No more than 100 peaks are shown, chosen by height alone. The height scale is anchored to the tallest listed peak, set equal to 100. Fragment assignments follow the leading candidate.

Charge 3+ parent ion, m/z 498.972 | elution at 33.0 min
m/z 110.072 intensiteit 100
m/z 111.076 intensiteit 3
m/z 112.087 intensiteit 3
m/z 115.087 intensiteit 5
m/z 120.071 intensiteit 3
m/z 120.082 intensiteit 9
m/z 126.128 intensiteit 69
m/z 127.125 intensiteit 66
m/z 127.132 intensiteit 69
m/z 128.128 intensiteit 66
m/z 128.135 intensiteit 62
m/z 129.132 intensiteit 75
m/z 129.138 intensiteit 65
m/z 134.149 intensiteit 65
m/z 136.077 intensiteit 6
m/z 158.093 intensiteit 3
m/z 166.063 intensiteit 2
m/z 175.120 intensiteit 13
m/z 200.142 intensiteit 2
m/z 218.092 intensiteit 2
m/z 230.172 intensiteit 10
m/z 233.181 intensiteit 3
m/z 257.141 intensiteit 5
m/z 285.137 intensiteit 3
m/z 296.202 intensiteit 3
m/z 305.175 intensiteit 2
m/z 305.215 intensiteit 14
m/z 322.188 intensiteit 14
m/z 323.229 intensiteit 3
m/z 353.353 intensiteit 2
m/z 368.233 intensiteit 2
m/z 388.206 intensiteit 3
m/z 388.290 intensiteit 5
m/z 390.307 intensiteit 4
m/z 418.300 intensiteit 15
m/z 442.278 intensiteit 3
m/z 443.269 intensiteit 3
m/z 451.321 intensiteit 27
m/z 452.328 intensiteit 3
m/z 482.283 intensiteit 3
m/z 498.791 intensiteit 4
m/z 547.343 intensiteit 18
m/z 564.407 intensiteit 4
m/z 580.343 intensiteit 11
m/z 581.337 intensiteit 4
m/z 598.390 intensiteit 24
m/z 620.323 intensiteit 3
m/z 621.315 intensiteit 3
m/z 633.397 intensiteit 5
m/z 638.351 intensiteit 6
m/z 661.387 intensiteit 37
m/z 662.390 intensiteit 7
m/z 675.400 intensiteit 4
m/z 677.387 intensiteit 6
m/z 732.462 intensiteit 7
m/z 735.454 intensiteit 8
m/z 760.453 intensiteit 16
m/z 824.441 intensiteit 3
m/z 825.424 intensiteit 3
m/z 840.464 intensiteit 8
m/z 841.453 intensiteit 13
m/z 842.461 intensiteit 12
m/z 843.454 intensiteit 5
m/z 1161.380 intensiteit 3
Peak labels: 451.321 is y(1)+; 598.390 is y(2)+; 735.454 is y(3)+; 368.233 is y(3)++; 418.300 is b(1)+; 547.343 is b(2)+; 661.387 is b(3)+; 760.453 is b(4)+; 390.307 is a(1)+; 633.397 is a(3)+; 732.462 is a(4)+; 257.141 is HF-CO internal; 285.137 is HF internal; 110.072 is imm. H; 120.082 is imm. F; 305.215 is intact tag; 126.128 is reporter; 127.125 is reporter; 127.132 is reporter; 128.128 is reporter; 128.135 is reporter; 129.132 is reporter; 129.138 is reporter; 134.149 is reporter; 111.076 is imm. H 13C; 452.328 is y(1)+ 13C; 662.390 is b(3)+ 13C
Call: [TMTpro]-IENVHFK[TMTpro] (prob. 0.99)
PTMs: a TMTpro tag on the N-terminus and a TMTpro tag on K7; Calculated monoisotopic mass: 1493.8851 Da; Explained intensity: 82%; Backbone bonds with an ion: 6 of 6; Protein: Protein TASOR (Tasor, Q69ZR9)

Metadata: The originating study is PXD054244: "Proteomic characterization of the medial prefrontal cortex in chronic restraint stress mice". Sample source (organism): Mus musculus. Experimental condition: material: medial prefrontal cortex. The digesting enzyme was trypsin. Instrument of acquisition: Orbitrap Fusion Lumos.